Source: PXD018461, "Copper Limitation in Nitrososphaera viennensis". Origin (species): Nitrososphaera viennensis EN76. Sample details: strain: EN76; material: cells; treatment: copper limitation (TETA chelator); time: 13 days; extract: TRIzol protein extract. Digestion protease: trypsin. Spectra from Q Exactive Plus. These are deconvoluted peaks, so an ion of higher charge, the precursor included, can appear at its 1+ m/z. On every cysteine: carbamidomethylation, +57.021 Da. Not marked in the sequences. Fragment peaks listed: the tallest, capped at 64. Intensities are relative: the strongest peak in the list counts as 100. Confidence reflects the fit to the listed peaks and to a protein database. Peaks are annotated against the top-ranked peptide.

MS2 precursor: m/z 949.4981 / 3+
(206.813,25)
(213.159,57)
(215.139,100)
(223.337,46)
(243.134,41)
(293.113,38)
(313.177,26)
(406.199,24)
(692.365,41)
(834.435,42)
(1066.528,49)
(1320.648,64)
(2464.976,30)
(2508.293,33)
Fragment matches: 692.365: y5; 834.435: y7 +AA; 1320.648: y12; 243.134: b2 +EI; 406.199: b3 +Y; 215.139: a2; 293.113: YE internal
Ranked matches:
* EIYEPLAVKEQIINAATEAACMILR (confidence 60%)